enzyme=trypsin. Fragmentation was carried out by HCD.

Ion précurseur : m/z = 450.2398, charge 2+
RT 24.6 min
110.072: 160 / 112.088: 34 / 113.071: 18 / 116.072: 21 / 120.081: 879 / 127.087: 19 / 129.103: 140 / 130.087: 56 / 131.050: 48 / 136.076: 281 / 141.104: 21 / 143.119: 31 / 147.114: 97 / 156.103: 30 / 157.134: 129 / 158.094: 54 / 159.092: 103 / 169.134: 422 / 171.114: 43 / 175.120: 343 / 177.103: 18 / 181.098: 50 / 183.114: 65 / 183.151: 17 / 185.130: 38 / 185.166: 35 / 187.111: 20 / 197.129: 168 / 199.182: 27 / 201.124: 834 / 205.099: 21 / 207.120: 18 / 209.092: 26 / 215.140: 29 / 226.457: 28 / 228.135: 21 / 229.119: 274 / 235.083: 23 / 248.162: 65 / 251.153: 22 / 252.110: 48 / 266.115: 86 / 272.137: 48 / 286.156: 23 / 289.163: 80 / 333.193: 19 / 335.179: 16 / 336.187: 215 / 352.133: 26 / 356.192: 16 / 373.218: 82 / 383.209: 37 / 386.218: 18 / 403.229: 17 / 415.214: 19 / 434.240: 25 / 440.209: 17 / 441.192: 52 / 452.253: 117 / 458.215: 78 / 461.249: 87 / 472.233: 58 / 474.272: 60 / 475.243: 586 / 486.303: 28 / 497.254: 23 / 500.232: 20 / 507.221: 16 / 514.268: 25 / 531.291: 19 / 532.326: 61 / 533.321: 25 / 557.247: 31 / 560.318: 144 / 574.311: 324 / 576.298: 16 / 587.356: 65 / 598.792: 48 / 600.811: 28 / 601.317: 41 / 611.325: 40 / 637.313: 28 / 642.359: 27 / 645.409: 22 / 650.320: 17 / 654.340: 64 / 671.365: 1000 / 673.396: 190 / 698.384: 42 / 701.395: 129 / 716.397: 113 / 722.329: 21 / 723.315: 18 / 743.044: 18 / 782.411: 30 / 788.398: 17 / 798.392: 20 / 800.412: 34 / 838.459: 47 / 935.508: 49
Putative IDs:
#1 VEPVWNR - 99%
Elemental formula: C41H62N12O11; Share of listed intensity explained: 51%; Bond coverage: 6 of 6; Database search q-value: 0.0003; Measured neutral mass: 898.465 Da; Stretches of unproven order: none
Peak identities: y(1) = 175.120, y(2) = 289.163, y(3) = 475.243, y(4) = 574.311, y(5) = 671.365, y(5)^2 = 336.187, y(6) = 800.412, b(2) = 229.119, b(5) = 611.325, y(1)-17 = 158.094, y(2)-17 = 272.137, y(3)-17 = 458.215, y(5)-17 = 654.340, a(2) = 201.124, PV-28 internal = 169.134, PV internal = 197.129, VW internal = 286.156, PVW internal = 383.209, PVWN internal = 497.254, imm(R-17) = 112.088, imm(W) = 159.092